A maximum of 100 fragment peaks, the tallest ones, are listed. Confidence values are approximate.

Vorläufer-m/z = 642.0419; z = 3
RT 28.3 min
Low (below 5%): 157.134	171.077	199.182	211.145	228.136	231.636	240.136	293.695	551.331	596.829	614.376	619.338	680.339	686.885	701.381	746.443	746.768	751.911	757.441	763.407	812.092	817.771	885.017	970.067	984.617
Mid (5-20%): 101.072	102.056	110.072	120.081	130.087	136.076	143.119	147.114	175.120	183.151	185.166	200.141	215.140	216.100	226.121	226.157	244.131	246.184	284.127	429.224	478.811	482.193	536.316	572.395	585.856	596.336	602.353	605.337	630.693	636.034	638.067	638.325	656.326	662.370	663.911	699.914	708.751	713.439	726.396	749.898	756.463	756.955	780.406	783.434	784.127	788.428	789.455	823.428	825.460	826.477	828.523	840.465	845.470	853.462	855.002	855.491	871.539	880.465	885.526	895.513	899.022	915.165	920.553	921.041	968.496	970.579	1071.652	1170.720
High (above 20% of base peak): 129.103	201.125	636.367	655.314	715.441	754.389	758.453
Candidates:
  RQSGPEVVDKLLGEGLVK, 0.90
Precursor error: +13.0 ppm
Matched intensity: 45%
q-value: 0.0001
Organism: Acididesulfobacillus acetoxydans
Measured neutral mass: 1923.104 Da
Order not fixed by the main ion series: R1-G4, G13-G15
Marked peaks: 101.072 -> imm. Q; 102.056 -> imm. E; 129.103 -> y1-H2O; 130.087 -> y1-NH3; 147.114 -> y1; 246.184 -> y2; 284.127 -> internal-GPE; 429.224 -> b4; 478.811 -> y9^2; 536.316 -> y10^2; 585.856 -> y11^2; 596.336 -> b11-H2O^2; 596.829 -> b11-NH3^2; 602.353 -> y6; 605.337 -> b11^2; 636.034 -> parent-H2O^3; 636.367 -> parent-NH3^3; 655.314 -> b6; 699.914 -> y13^2; 715.441 -> y7; 726.396 -> a7; 754.389 -> b7; 783.434 -> b15^2; 825.460 -> a8; 828.523 -> y8; 853.462 -> b8; 968.496 -> b9; 1071.652 -> y10; 1170.720 -> y11

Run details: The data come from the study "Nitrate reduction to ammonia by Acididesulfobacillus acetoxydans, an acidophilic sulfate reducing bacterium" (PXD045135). This one is from Acididesulfobacillus acetoxydans. Sample conditions: strain: DSM 29876; material: cells; medium: anoxic basal medium with glycerol and yeast extract; time: mid-exponential phase; treatment: sulfate as electron acceptor (20 mM sulfate). The digest was prepared with trypsin. Instrument = Orbitrap Exploris 480; fragmentation = HCD.